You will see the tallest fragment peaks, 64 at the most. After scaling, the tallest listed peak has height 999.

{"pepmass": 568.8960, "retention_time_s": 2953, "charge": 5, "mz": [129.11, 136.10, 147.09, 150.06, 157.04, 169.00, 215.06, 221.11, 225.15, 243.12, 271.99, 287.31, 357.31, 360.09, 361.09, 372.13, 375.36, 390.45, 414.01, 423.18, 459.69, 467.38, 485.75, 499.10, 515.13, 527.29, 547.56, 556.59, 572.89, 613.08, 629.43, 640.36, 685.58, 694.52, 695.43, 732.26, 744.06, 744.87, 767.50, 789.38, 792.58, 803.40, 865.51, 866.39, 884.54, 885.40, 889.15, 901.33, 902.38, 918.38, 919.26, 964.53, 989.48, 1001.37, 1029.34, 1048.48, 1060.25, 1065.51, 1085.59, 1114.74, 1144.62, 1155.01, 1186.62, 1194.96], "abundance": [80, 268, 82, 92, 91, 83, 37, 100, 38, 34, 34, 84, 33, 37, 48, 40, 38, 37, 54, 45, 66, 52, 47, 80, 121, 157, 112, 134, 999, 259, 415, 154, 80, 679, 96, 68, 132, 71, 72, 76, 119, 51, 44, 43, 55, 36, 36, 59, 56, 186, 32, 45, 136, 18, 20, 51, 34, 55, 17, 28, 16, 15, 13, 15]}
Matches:
- RRAWNTEDDLPVYLARPGSAAQTPR (firm)
Mods: none
Theoretical neutral mass: 2839.4478 Da
Mass error: -1.5 ppm
Matched intensity: 57%
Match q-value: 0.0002
Source protein: Dihydropyrimidinase-related protein 1 (Crmp1, Q6P1J1)
Fragment matches: 572.89 (b9^2); 694.52 (y13^2); 629.43 (b10^2); 136.10 (imm(Y)); 613.08 (y12^2); 556.59 (y11^2); 744.06 (y14^2); 515.13 (b8^2); 792.58 (y15^2); 157.04 (y1-H2O or b2^2); 685.58 (b17^3 or y13-H2O^2); 129.11 (a1); 767.50 (b6-H2O); 884.54 (y9); 865.51 (b14^2); 885.40 (y9 isotope); 271.99 (y2); 1144.62 (b9)

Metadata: organism=Mus musculus. The sample: strain: Swiss; material: brain synaptic membrane fraction; time: postnatal day 15. Proteolysis: trypsin. Fragmentation was carried out by HCD, with Orbitrap Fusion as the instrument. Fragment tolerance: 0.5 m/z.